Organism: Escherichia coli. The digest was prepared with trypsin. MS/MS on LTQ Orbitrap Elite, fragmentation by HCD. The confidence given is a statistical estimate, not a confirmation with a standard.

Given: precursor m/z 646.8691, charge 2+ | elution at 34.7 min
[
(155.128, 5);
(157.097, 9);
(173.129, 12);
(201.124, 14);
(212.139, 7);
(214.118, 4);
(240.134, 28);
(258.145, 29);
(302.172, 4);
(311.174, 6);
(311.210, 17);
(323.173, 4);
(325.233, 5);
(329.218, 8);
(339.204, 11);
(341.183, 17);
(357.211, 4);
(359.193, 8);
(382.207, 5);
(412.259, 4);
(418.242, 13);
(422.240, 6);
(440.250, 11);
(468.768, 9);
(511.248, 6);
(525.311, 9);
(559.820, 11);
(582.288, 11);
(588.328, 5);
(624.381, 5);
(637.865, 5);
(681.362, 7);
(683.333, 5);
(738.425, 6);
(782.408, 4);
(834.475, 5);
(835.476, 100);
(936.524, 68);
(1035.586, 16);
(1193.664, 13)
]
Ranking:
1. VGTVTPNVAEAVK[+8.0142] (confidence 99%)
Formula: C50[13C]6H97N13[15N]2O19
Calculated mass: 1291.7227 Da
Matched intensity: 85%
Source protein: Large ribosomal subunit protein uL1 (rplA, P0A7L2)
Position in protein: 142-154
Fragment assignments:
y1 155.128
b2 157.097
internal-TV-28 173.129
internal-TV 201.124
internal-NV 214.118
b3-18 240.134
b3 258.145
internal-TVT 302.172
internal-PNV 311.174
y3 325.233
a4 329.218
b4-18 339.204
b4 357.211
internal-GTVT 359.193
internal-PNVA 382.207
y8^2 418.242
b5-18 440.250
y9^2 468.768
internal-PNVAE 511.248
y5 525.311
y11-18^2 559.820
internal-PNVAEA 582.288
y12-18^2 588.328
y6 624.381
precursor-18^2 637.865
y7 738.425
y8 835.476
y9 936.524
y10 1035.586
y12 1193.664